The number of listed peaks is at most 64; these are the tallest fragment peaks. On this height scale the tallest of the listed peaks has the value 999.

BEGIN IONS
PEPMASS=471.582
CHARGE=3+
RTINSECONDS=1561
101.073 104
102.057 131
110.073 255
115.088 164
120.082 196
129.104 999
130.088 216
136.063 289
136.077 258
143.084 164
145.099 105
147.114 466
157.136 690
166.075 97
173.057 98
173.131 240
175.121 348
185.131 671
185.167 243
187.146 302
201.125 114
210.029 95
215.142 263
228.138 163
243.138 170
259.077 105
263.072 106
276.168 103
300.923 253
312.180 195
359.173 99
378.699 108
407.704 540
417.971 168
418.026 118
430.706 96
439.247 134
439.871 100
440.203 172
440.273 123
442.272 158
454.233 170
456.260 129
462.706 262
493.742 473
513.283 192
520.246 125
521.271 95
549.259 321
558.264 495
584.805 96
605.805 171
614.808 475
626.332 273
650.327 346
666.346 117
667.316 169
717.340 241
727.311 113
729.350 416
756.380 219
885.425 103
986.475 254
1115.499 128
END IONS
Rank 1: IAIETESNDKHR - 0.99
Mods: none
Elemental formula: C58H97N19O22
Calculated monoisotopic mass: 1411.7056 Da
Ions assigned:
* 157.14 = a2
* 185.13 = b2
* 558.26 = y9++
* 614.81 = y10++
* 493.74 = y8++
* 175.12 = y1
* 650.33 = y11++
* 549.26 = y9-H2O++
* 110.07 = imm. H
* 986.48 = y8
* 756.38 = y6
* 312.18 = y2
* 605.81 = y10-H2O++
* 102.06 = imm. E
* 1115.50 = y9
* 440.27 = y3
* 378.70 = y6++
* 885.43 = y7

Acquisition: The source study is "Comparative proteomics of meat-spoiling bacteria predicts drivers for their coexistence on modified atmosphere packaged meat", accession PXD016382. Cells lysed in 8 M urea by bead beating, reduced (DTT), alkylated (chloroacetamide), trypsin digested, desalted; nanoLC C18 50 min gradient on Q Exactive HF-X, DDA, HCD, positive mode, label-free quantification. Experimental condition: material: bacterial cells; medium: meat simulation medium; time: exponential growth phase. Enzymatic digestion was performed using trypsin. Spectra from Q Exactive HF-X, fragmentation method HCD.